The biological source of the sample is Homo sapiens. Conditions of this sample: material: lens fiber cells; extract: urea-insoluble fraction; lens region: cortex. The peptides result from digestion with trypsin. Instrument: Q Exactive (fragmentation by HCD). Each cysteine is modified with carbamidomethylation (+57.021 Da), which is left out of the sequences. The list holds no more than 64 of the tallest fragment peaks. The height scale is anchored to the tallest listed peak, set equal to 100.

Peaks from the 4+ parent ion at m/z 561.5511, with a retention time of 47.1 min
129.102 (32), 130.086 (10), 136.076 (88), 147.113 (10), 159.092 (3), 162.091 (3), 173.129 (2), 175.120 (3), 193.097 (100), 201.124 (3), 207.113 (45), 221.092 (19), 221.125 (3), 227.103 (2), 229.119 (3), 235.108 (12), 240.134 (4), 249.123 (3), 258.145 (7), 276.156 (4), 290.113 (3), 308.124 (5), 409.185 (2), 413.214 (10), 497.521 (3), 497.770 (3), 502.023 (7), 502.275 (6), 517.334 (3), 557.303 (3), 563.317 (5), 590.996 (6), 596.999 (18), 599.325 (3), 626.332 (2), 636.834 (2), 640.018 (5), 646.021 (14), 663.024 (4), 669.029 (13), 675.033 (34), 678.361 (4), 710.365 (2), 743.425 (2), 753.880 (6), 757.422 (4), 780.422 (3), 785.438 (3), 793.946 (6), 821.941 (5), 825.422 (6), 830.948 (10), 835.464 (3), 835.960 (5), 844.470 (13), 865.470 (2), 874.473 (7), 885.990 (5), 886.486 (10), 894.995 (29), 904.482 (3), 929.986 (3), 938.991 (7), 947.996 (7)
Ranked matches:
1. GYSFTTTAEREIVRDIKEK (confidence 99%)
Modified residues: none; Chemical formula: C98H159N27O33; Calculated mass: 2242.1594 Da; Mass error: +7.1 ppm; Precursor neutral mass: 2242.175 Da
Peak annotations:
129.102 32 y1-H2O
130.086 10 y1-NH3
136.076 88 immonium Y
147.113 10 y1
159.092 3 ?
162.091 3 ?
173.129 2 ?
175.120 3 ?
193.097 100 a2
201.124 3 internal DI-CO
207.113 45 internal SF-CO
221.092 19 b2
221.125 3 ?
227.103 2 ?
229.119 3 internal DI
235.108 12 internal SF
240.134 4 ?
249.123 3 internal FT
258.145 7 y2-H2O
276.156 4 y2
290.113 3 b3-H2O
308.124 5 b3
409.185 2 ?
413.214 10 ?
497.521 3 ?
497.770 3 ?
502.023 7 ?
502.275 6 ?
517.334 3 y4
557.303 3 ?
563.317 5 y14+++
590.996 6 ?
596.999 18 y15+++
599.325 3 ?
626.332 2 ?
636.834 2 ?
640.018 5 ?
646.021 14 y16+++
663.024 4 ?
669.029 13 ?
675.033 34 y17+++
678.361 4 ?
710.365 2 ?
743.425 2 y12++
753.880 6 ?
757.422 4 ?
780.422 3 ?
785.438 3 y13-NH3++
793.946 6 y13++
821.941 5 ?
825.422 6 ?
830.948 10 ?
835.464 3 y14-H2O++
835.960 5 y14-NH3++
844.470 13 y14++
865.470 2 ?
874.473 7 ?
885.990 5 y15-H2O++
886.486 10 y15-NH3++
894.995 29 y15++
904.482 3 ?
929.986 3 ?
938.991 7 ?
947.996 7 ?